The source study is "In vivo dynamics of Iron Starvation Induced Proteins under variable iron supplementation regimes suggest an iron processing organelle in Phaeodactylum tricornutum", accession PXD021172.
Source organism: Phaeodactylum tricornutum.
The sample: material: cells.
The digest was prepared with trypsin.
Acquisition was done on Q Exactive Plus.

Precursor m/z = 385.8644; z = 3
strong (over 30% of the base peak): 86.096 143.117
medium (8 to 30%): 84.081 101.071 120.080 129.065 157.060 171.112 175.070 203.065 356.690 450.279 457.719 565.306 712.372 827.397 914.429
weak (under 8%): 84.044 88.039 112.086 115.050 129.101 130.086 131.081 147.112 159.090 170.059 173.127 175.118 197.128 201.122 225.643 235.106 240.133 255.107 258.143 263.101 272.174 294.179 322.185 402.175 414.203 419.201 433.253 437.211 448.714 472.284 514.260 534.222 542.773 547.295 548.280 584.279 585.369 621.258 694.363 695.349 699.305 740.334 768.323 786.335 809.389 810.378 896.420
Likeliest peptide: AGLSDFDRFK
Probability correct: 99%
Elemental formula: C52H78N14O16
Calculated mass: 1154.5720 Da
Precursor mass error: -0.6 ppm
Bonds covered: 9 of 9
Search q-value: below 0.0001
Stretches of unproven order: none
Assignments: 86.096 immonium L/I, 143.117 int GL-CO, 712.372 y5, 914.429 y7, 120.080 immonium F, 171.112 int GL, 129.065 b2, 101.071 a2, 457.719 y7++, 356.690 y5++, 450.279 y3, 827.397 y6, 565.306 y4, 84.081 immonium K-NH3, 175.070 int SD-CO, 203.065 int SD, 129.101 y1-H2O, 147.112 y1, 173.127 int LS-CO, 414.203 y6++, 130.086 y1-NH3, 235.106 int DF-CO, 201.122 int LS, 695.349 y5-NH3, 694.363 y5-H2O, 896.420 y7-H2O, 419.201 int FDR, 548.280 y4-NH3, 294.179 y2, 263.101 int DF, 433.253 y3-NH3, 258.143 int GLS, 547.295 y4-H2O, 810.378 y6-NH3, 448.714 y7-H2O++, 542.773 y9++, 809.389 y6-H2O, 514.260 y8++, 112.086 immonium R-NH3, 240.133 int GLS-H2O, 225.643 y3++, 88.039 immonium D